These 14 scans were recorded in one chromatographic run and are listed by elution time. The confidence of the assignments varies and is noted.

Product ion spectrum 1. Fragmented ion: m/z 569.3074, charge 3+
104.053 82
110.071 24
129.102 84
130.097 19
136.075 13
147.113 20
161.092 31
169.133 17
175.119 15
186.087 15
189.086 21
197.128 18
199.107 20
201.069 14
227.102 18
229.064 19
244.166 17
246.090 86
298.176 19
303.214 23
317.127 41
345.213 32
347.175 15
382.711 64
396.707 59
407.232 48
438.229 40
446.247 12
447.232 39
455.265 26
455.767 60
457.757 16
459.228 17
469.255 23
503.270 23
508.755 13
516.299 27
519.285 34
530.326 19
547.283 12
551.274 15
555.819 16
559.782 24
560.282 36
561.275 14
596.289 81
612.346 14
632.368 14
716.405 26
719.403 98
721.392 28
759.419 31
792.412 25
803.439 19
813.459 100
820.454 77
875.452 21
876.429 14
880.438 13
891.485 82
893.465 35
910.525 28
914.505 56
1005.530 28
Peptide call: TSGGRHPVTPWGKPTK
Chance of being right: 0.99
Monoisotopic mass: 1704.9060 Da
Interpreted peaks: immonium H = 110.071, y1-H2O = 129.102, y1 = 147.113, a2 = 161.092, b2 = 189.086, internal-PVT = 298.176, y3 = 345.213, b7^2 = 347.175, b8^2 = 396.707, y7^2 = 407.232, b9-H2O^2 = 438.229, b9^2 = 447.232, y8^2 = 457.757, b5 = 459.228, internal-PWGK = 469.255, y5 = 530.326, y10^2 = 555.819, b6 = 596.289, y6 = 716.405, y14^2 = 759.419, b8 = 792.412, y7 = 813.459, b9-H2O = 875.452, b9-NH3 = 876.429, b9 = 893.465, y8 = 914.505
Apparently also in the isolation window: MNATSLTDRK/2 at m/z 568.79, with b2 = 246.090, y2 = 303.214, b3 = 317.127, y4 = 519.285, y5 = 632.368, y6 = 719.403, y7 = 820.454, y8 = 891.485, y9 = 1005.530

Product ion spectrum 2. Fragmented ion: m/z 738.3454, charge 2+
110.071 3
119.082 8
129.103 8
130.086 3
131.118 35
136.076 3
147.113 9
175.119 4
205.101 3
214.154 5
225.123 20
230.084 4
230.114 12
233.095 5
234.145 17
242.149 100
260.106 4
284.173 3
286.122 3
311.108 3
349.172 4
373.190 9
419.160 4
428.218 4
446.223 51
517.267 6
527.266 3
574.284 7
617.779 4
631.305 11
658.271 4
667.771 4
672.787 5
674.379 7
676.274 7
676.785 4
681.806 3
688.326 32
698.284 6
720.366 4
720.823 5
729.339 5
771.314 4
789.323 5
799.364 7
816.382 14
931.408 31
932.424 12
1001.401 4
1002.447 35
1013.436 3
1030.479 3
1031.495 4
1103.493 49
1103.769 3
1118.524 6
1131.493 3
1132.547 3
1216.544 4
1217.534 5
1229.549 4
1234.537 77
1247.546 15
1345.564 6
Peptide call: LQMTADQGGGAPDSK
Chance of being right: 0.99
Monoisotopic mass: 1474.6722 Da
Interpreted peaks: y1-H2O = 129.103, y1-NH3 = 130.086, y1 = 147.113, internal-MT-CO = 205.101, a2 = 214.154, b2-NH3 = 225.123, internal-MT = 233.095, y2 = 234.145, b2 = 242.149, internal-QM = 260.106, y3 = 349.172, b3 = 373.190, internal-MTAD = 419.160, y4-H2O = 428.218, y4 = 446.223, y5 = 517.267, b5-H2O = 527.266, y6 = 574.284, y13^2 = 617.779, y7 = 631.305, y14-H2O^2 = 672.787, y14^2 = 681.806, y8 = 688.326, p-H2O^2 = 729.339, y9-NH3 = 799.364, y9 = 816.382, y10 = 931.408, y11 = 1002.447, b11-NH3 = 1013.436, y12 = 1103.493, y13 = 1234.537, y14-NH3 = 1345.564

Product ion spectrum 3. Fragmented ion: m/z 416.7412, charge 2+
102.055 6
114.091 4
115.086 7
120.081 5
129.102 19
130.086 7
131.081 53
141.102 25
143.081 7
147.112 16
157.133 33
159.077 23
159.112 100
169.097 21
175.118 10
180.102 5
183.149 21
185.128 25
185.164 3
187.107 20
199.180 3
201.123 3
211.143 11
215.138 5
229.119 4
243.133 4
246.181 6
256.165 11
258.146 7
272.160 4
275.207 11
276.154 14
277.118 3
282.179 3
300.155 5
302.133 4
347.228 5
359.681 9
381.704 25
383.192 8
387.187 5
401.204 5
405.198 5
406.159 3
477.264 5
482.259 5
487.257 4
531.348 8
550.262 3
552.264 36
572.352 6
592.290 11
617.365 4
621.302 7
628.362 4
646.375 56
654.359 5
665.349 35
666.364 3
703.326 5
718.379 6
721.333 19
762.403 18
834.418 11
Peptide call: SVDLATVK
Chance of being right: 0.98
Monoisotopic mass: 831.4702 Da
Interpreted peaks: y1-H2O = 129.102, y1-NH3 = 130.086, y1 = 147.112, a2 = 159.112, b2-H2O = 169.097, b2 = 187.107, y4-NH3^2 = 201.123, y2 = 246.181, internal-ATV = 272.160, internal-DLA = 300.155, b3 = 302.133, y3 = 347.228, internal-DLAT = 401.204, y5 = 531.348, y6-H2O = 628.362, y6 = 646.375
Apparently also in the isolation window: APIFEEK/2 at m/z 417.22, with y2 = 276.154, b3 = 282.179, y3 = 405.198, y4 = 552.264, y5 = 665.349, y6 = 762.403

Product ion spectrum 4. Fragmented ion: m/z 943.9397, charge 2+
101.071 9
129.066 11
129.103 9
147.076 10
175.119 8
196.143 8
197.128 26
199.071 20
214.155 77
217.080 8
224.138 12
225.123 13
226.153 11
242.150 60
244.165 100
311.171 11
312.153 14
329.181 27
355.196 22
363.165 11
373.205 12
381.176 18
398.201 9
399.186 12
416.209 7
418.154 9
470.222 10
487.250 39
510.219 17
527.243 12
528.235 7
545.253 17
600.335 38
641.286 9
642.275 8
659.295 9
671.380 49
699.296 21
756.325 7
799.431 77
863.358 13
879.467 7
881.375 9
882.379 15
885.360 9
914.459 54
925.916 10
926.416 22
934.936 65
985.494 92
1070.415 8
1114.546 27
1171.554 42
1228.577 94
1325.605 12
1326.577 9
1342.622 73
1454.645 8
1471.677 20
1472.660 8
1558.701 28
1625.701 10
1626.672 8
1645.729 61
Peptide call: QLSSENGGEADGAALNEPK
Chance of being right: 0.50
Other contenders: QLSSENGGEADGAAINEPK (0.50)
Interpreted peaks, assuming the first: a1 = 101.071, internal-GA = 129.066, y1-H2O = 129.103, internal-SE-H2O = 199.071, a2 = 214.155, internal-SE = 217.080, b2-H2O = 224.138, b2-NH3 = 225.123, y2-H2O = 226.153, b2 = 242.150, y2 = 244.165, b3-H2O = 311.171, b3-NH3 = 312.153, b3 = 329.181, y3-H2O = 355.196, y3 = 373.205, b4-H2O = 398.201, b4-NH3 = 399.186, b4 = 416.209, internal-SSEN = 418.154, y4-NH3 = 470.222, y4 = 487.250, b5-H2O = 527.243, b5-NH3 = 528.235, b5 = 545.253, y5 = 600.335, b6-H2O = 641.286, b6-NH3 = 642.275, b6 = 659.295, y6 = 671.380, b7-NH3 = 699.296, b8-NH3 = 756.325, y8 = 799.431, b9-NH3 = 885.360, y9 = 914.459, p-H2O^2 = 934.936, y10 = 985.494, y11 = 1114.546, y12 = 1171.554, y13 = 1228.577, y14-NH3 = 1325.605, y14 = 1342.622, y15-NH3 = 1454.645, y15 = 1471.677, y16 = 1558.701, b17-H2O = 1625.701, b17-NH3 = 1626.672, y17 = 1645.729

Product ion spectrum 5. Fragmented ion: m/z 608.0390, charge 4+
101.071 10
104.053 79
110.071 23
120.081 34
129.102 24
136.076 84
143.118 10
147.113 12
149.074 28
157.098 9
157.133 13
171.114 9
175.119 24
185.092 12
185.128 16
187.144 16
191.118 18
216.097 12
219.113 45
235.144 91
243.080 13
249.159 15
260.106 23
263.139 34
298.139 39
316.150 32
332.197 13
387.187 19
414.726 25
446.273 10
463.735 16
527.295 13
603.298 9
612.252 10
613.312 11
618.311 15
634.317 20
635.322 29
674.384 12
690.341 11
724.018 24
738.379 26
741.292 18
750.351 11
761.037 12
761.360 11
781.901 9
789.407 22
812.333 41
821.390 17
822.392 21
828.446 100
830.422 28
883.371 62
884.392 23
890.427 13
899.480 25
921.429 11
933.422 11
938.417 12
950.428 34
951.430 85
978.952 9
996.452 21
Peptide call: MQTLNESREDGIEHDDLSIAR
Chance of being right: 0.90
Monoisotopic mass: 2428.1289 Da
Interpreted peaks: immonium Q = 101.071, immonium M = 104.053, immonium H = 110.071, y1 = 175.119, b2-NH3 = 243.080, b2 = 260.106, y4 = 446.273, y8^2 = 463.735, y11^2 = 613.312, y6 = 674.384, y18^3 = 690.341, y19^3 = 724.018, y7 = 789.407, y16^2 = 921.429
Apparently also in the isolation window: FAIAAEC(cam)YNR/2 at m/z 607.79, with b2 = 219.113, b3 = 332.197, y4 = 612.252, y6 = 812.333, y7 = 883.371, y8 = 996.452

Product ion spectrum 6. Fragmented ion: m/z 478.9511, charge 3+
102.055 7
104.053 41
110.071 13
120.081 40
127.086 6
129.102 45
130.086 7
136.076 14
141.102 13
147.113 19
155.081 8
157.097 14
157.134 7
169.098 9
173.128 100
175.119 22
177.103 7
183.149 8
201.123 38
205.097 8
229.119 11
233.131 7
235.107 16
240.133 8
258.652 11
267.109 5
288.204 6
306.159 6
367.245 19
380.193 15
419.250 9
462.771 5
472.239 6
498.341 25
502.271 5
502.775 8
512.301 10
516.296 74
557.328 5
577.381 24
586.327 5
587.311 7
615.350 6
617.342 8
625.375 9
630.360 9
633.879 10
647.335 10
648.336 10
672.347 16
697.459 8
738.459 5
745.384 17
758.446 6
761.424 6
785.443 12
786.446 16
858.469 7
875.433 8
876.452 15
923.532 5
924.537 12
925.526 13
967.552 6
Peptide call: RPIPLLDNEVLR
Chance of being right: 0.90
Monoisotopic mass: 1433.8354 Da
Interpreted peaks: immonium E = 102.055, y1 = 175.119, y2 = 288.204, b3 = 367.245, b5 = 577.381, y5 = 630.360, y6 = 745.384, y7 = 858.469
Apparently also in the isolation window: SIVEKDIMPLMR/3 at m/z 477.93, with b2 = 201.123, y2 = 306.159, y4 = 516.296, b5 = 557.328, y5 = 647.335, b7 = 785.443

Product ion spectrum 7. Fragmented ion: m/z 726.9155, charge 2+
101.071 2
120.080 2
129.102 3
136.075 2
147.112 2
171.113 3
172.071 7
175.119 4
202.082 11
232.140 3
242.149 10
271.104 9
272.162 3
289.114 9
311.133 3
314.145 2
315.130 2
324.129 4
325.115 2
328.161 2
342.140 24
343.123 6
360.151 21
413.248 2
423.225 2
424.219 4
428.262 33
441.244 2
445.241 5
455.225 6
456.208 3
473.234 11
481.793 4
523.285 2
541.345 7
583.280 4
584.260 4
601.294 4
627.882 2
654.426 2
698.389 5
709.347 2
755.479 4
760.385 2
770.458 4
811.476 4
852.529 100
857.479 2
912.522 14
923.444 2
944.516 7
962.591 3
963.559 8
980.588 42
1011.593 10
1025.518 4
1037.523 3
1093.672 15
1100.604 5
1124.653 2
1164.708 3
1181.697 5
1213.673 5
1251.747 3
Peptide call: SNSAIQPTLIPVGR
Chance of being right: 0.99
Monoisotopic mass: 1451.8096 Da
Interpreted peaks: immonium Q = 101.071, y1 = 175.119, b2 = 202.082, y2 = 232.140, internal-IQ = 242.149, b3-H2O = 271.104, internal-SAI = 272.162, b3 = 289.114, b4-H2O = 342.140, b4-NH3 = 343.123, b4 = 360.151, y4 = 428.262, a5 = 445.241, b5-H2O = 455.225, b5-NH3 = 456.208, b5 = 473.234, y9-H2O^2 = 481.793, y5 = 541.345, b6-H2O = 583.280, b6 = 601.294, y6 = 654.426, y7 = 755.479, y8 = 852.529, y9-NH3 = 963.559, y9 = 980.588, y10 = 1093.672, y11 = 1164.708, y12 = 1251.747

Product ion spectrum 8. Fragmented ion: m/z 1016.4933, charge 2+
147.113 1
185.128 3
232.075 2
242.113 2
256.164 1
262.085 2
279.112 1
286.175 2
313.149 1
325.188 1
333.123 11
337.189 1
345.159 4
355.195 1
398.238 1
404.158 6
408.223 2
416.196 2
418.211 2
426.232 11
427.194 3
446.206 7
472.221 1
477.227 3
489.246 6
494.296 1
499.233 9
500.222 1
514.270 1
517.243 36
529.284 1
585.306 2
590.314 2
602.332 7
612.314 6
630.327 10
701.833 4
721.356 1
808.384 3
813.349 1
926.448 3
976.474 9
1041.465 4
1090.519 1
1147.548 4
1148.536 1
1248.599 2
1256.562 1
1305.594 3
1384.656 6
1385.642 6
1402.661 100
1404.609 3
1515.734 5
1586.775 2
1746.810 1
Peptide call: AITC(cam)AIPGTGNPASMIDNTK
Chance of being right: 0.99
Monoisotopic mass: 2030.9765 Da
Interpreted peaks: y1 = 147.113, b2 = 185.128, internal-C(cam)A = 232.075, internal-TC(cam) = 262.085, b3 = 286.175, internal-PGTG = 313.149, internal-TC(cam)A = 333.123, internal-C(cam)AI = 345.159, a4 = 418.211, internal-PGTGN = 427.194, b4 = 446.206, y4 = 477.227, a5 = 489.246, b5-H2O = 499.233, b5 = 517.243, y5 = 590.314, a6 = 602.332, b6-H2O = 612.314, b6 = 630.327, y14^2 = 701.833, y6 = 721.356, y7 = 808.384, y9 = 976.474, y10 = 1090.519, y11 = 1147.548, y12 = 1248.599, y13 = 1305.594, y14-H2O = 1384.656, y14-NH3 = 1385.642, y14 = 1402.661, y15 = 1515.734, y16 = 1586.775, y17 = 1746.810

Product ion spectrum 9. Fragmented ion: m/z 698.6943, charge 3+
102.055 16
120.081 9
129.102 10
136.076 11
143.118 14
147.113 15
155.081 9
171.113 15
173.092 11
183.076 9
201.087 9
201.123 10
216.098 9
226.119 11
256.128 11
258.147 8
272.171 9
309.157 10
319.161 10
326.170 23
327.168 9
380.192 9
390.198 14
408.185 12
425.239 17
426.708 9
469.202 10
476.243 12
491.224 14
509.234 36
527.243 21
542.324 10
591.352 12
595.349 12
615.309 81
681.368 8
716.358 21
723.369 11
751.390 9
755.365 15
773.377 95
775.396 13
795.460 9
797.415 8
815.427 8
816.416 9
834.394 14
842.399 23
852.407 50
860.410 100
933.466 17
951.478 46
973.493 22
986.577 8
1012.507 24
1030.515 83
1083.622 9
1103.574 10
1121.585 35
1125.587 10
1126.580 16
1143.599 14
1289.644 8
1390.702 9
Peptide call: EAGPATPVEVLGLSGTPQAGDK
Chance of being right: 0.99
Monoisotopic mass: 2093.0641 Da
Interpreted peaks: a1 = 102.055, y1-H2O = 129.102, internal-LG-CO = 143.118, y1 = 147.113, internal-GP = 155.081, internal-LG = 171.113, a2 = 173.092, b2-H2O = 183.076, b2 = 201.087, internal-LS = 201.123, internal-PQ = 226.119, internal-GTP = 256.128, internal-GLS = 258.147, internal-TPQ-H2O = 309.157, y3 = 319.161, internal-PVE = 326.170, internal-TPQ = 327.168, y4 = 390.198, b5-H2O = 408.185, internal-PVEV = 425.239, internal-PQAGD = 469.202, b6-H2O = 509.234, b6 = 527.243, internal-PVEVLG = 595.349, y6 = 615.309, y7 = 716.358, b8 = 723.369, y8-H2O = 755.365, y8 = 773.377, b9-H2O = 834.394, y9-H2O = 842.399, b9 = 852.407, y9 = 860.410, b10-H2O = 933.466, b10 = 951.478, y10 = 973.493, y11-H2O = 1012.507, y11 = 1030.515, b12-H2O = 1103.574, b12 = 1121.585, y12-H2O = 1125.587, y12-NH3 = 1126.580, y12 = 1143.599

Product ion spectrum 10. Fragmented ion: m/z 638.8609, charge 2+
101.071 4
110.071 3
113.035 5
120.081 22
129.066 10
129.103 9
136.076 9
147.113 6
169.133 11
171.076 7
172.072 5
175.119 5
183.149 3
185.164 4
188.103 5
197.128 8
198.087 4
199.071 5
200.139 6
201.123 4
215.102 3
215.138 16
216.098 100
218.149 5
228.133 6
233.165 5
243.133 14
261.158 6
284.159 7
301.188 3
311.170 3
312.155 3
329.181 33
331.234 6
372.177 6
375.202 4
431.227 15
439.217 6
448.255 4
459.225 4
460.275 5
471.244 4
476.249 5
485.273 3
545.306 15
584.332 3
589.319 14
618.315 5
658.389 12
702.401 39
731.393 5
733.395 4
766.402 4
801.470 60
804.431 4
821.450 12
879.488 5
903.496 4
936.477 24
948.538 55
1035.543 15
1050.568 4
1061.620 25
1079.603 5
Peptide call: TNLFVIEELAK
Chance of being right: 0.99
Monoisotopic mass: 1275.7075 Da
Interpreted peaks: immonium F = 120.081, y1-H2O = 129.103, y1 = 147.113, a2 = 188.103, b2-H2O = 198.087, b2-NH3 = 199.071, y2-H2O = 200.139, y2-NH3 = 201.123, b2 = 216.098, y2 = 218.149, internal-NL = 228.133, internal-LF-CO = 233.165, internal-LF = 261.158, a3 = 301.188, b3-H2O = 311.170, b3-NH3 = 312.155, b3 = 329.181, y3 = 331.234, internal-IEE = 372.177, internal-NLF = 375.202, a4 = 448.255, b4-NH3 = 459.225, y4 = 460.275, internal-VIEE = 471.244, b4 = 476.249, y5 = 589.319, y6 = 702.401, y7 = 801.470, y8 = 948.538, y9 = 1061.620
Apparently also in the isolation window: ELVDYLAEVAR/2 at m/z 639.34, with y1 = 175.119, b2 = 243.133, y5 = 545.306, y6 = 658.389, y7 = 821.450, y8 = 936.477, y9 = 1035.543

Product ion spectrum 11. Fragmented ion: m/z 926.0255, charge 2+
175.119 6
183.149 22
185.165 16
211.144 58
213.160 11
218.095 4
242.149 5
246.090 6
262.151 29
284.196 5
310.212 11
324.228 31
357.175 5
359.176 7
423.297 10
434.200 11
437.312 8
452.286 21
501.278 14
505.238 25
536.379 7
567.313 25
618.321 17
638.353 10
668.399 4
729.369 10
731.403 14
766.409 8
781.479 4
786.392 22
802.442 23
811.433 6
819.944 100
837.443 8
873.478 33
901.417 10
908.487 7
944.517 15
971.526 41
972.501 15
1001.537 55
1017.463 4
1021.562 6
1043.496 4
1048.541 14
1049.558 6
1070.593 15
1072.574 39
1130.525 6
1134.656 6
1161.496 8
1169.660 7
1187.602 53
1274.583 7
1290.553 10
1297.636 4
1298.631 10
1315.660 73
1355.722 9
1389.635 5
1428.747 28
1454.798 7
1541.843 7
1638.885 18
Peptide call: LVPLIQDAGAAALIAGDSR
Chance of being right: 0.99
Monoisotopic mass: 1850.0262 Da
Interpreted peaks: y1 = 175.119, internal-PL-CO = 183.149, a2 = 185.165, internal-PL = 211.144, b2 = 213.160, internal-IQ = 242.149, y2 = 262.151, b3 = 310.212, internal-PLI = 324.228, internal-IQD = 357.175, b4 = 423.297, y4 = 434.200, internal-PLIQ = 452.286, y5 = 505.238, b5 = 536.379, internal-PLIQD = 567.313, y6 = 618.321, internal-PLIQDA = 638.353, y7 = 731.403, y8 = 802.442, y17-NH3^2 = 811.433, y17^2 = 819.944, y9 = 873.478, y10 = 944.517, y11 = 1001.537, y12 = 1072.574, y13 = 1187.602, y14-NH3 = 1298.631, y14 = 1315.660, y15 = 1428.747, y17 = 1638.885
Apparently also in the isolation window: NMITGAAQMDGAILVC(cam)SAADGPMPQTR/3 at m/z 926.10, with b2 = 246.090, b3 = 359.176, y4 = 501.278, y6 = 729.369, y7 = 786.392, y8 = 901.417, y10 = 1043.496, y11 = 1130.525, b12 = 1161.496, b13 = 1274.583, y12 = 1290.553

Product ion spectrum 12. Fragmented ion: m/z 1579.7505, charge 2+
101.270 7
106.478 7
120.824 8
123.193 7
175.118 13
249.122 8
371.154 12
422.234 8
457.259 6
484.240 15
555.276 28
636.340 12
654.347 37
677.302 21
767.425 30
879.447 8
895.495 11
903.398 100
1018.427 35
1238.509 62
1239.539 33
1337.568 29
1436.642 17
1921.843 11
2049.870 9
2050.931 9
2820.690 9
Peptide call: DSPAIAVIQTLQDNGAQVVGYDPEGMENAR
Chance of being right: 0.99
Monoisotopic mass: 3157.4986 Da
Interpreted peaks: y1 = 175.118, b4 = 371.154, b5 = 484.240, b6 = 555.276, b7-H2O = 636.340, b7 = 654.347, y6 = 677.302, b8 = 767.425, b9 = 895.495, y8 = 903.398, y9 = 1018.427, y11 = 1238.509, y12 = 1337.568, y13 = 1436.642, y18 = 1921.843, y19 = 2049.870

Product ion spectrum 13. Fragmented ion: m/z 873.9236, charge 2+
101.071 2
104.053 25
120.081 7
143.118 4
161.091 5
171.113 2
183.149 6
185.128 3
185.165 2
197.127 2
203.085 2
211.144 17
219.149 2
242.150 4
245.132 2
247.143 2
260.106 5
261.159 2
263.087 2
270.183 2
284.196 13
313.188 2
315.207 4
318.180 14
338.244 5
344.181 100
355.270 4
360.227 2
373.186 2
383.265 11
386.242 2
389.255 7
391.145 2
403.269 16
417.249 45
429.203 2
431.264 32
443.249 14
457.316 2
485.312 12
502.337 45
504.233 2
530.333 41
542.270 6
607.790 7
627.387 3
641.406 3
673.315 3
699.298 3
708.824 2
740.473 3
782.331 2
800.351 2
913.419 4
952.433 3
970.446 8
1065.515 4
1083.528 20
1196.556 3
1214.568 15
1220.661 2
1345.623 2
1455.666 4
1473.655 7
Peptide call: TPDAGEQTLGLMMAGIAA
Chance of being right: 0.98
Monoisotopic mass: 1745.8328 Da
Interpreted peaks: immonium Q = 101.071, immonium M = 104.053, y2 = 161.091, a2 = 171.113, y4-H2O = 313.188, b7 = 699.298, b8-H2O = 782.331, b8 = 800.351, b9 = 913.419, b10-H2O = 952.433, b10 = 970.446, b11-H2O = 1065.515, b11 = 1083.528, b12-H2O = 1196.556, b12 = 1214.568, b13 = 1345.623, b15-H2O = 1455.666, b15 = 1473.655

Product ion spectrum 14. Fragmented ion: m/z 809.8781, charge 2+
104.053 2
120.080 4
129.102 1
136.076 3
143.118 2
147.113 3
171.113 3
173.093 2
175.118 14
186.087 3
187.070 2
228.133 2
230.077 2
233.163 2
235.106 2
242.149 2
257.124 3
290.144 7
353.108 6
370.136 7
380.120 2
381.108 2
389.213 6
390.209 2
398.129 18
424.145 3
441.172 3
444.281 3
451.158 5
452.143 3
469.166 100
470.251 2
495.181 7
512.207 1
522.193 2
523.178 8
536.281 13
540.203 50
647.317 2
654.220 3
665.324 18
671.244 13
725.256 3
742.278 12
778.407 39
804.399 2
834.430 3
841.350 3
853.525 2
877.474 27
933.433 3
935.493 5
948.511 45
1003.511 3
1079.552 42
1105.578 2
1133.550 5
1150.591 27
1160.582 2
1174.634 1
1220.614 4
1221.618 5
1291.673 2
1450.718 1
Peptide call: (pyro)-QGDNAAMAVIEFVDR
Chance of being right: 0.99
Monoisotopic mass: 1617.7457 Da
Interpreted peaks: immonium M = 104.053, immonium F = 120.080, internal-AV-CO = 143.118, internal-AV = 171.113, y1 = 175.118, internal-NA = 186.087, internal-DN = 230.077, internal-NAA = 257.124, y2 = 290.144, a4 = 370.136, b4-H2O = 380.120, b4-NH3 = 381.108, y3 = 389.213, b4 = 398.129, a5 = 441.172, b5-H2O = 451.158, b5-NH3 = 452.143, b5 = 469.166, a6 = 512.207, b6-H2O = 522.193, b6-NH3 = 523.178, y4 = 536.281, b6 = 540.203, y5-H2O = 647.317, b7-NH3 = 654.220, y5 = 665.324, b7 = 671.244, b8-NH3 = 725.256, b8 = 742.278, y6 = 778.407, b9 = 841.350, y7 = 877.474, y8 = 948.511, y9 = 1079.552, y10 = 1150.591, y11 = 1221.618

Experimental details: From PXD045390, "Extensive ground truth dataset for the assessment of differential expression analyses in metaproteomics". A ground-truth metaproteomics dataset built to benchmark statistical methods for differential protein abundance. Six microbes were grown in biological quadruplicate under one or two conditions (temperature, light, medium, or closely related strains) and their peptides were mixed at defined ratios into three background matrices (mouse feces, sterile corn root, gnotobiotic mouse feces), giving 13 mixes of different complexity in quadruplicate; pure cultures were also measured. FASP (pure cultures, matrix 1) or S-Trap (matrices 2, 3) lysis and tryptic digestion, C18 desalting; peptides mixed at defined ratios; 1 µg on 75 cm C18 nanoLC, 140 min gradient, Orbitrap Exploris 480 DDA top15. Digestion protease: trypsin. These are HCD spectra acquired on Orbitrap Exploris 480.